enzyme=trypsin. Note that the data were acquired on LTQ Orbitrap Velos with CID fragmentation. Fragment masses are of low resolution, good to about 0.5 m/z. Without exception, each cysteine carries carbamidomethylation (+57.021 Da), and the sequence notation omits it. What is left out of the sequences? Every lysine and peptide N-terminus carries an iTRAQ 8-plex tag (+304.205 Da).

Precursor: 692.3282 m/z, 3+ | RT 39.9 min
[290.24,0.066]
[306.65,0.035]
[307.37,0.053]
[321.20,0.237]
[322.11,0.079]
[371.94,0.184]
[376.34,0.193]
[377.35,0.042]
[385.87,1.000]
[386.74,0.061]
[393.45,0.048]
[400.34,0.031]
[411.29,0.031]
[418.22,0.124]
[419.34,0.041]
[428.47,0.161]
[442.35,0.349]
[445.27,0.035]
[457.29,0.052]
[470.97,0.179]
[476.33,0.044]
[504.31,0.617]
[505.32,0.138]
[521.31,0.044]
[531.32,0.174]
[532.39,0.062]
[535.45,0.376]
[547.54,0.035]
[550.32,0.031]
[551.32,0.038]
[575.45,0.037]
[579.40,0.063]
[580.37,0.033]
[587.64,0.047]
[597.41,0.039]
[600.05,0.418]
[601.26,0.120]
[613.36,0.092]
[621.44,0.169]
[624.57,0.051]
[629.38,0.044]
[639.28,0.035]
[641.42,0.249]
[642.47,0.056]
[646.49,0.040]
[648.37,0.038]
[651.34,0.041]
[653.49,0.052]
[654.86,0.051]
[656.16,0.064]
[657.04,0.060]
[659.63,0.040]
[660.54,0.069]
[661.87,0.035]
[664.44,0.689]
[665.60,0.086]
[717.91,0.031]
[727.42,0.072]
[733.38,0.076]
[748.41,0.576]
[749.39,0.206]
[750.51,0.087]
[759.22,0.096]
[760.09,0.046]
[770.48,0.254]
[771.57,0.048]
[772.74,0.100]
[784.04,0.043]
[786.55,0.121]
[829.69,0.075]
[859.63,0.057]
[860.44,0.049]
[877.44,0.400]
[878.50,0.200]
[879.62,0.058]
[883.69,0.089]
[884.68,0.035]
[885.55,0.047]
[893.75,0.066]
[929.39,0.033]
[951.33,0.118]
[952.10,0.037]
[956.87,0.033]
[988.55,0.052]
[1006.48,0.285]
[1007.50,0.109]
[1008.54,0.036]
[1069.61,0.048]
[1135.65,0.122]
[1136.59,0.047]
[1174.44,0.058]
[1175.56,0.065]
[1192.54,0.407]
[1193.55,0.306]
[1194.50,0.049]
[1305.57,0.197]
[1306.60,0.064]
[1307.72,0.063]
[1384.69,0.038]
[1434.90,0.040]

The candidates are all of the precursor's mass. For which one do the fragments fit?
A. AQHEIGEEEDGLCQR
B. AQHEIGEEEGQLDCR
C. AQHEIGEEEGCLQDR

C, peptide AQHEIGEEEGCLQDR. The counts of b and y ions that match are 25 for A, 25 for B and 31 for C.

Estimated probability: 99%
Fragment ions: 290.24 (y2), 321.20 (b3(2+)), 376.34 (b1), 377.35 (b1 13C), 385.87 (b4(2+)), 418.22 (y3), 419.34 (y3 13C), 442.35 (b5(2+)), 470.97 (b6(2+)), 476.33 (a2), 504.31 (b2), 505.32 (b2 13C), 531.32 (y4), 532.39 (y4 13C), 535.45 (b7(2+)), 600.05 (b8(2+)), 613.36 (a3), 641.42 (b3), 642.47 (b3 13C), 653.49 (y11(2+)), 664.44 (b9(2+)), 717.91 (y12(2+)), 748.41 (y6), 749.39 (y6 13C), 770.48 (b4), 771.57 (b4 13C), 772.74 (b11(2+)), 786.55 (y13(2+)), 877.44 (y7), 878.50 (y7 13C), 883.69 (b5), 884.68 (b5 13C), 951.33 (b14(2+)), 1006.48 (y8), 1007.50 (y8 13C), 1069.61 (b7), 1135.65 (y9), 1136.59 (y9 13C), 1175.56 (y10-NH3), 1192.54 (y10), 1193.55 (y10 13C), 1305.57 (y11), 1306.60 (y11 13C), 1384.69 (b10)